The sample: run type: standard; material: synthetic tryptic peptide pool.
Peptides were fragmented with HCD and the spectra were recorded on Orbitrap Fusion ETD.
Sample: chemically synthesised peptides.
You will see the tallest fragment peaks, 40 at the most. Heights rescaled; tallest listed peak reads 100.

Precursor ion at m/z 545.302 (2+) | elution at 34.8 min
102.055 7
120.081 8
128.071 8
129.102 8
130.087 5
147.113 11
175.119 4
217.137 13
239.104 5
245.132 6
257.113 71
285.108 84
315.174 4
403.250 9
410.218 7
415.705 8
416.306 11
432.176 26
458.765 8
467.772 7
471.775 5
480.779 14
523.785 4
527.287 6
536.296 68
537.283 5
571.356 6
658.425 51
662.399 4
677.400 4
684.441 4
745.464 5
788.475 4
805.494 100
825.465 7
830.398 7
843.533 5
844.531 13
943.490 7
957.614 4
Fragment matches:
y(1) +K 147.11
y(5) 658.43
y(6) +F 805.49
y(6)(2+) 403.25
y(7)(2+) +E 467.77
b(2) +[+26.0157]-EE 285.11
b(3) +F 432.18
b(6) +IER 830.40
b(6)(2+) 415.71
b(7) +I 943.49
y(1)-H2O 129.10
y(1)-NH3 130.09
y(7)-H2O(2+) 458.77
a(1) 128.07
a(2) 257.11
prec-H2O(2+) 536.30
E immonium 102.06
F immonium 120.08
Plausible peptides:
  [+26.0157]-EEFIERIK - 80%
Precursor neutral mass: 1088.589 Da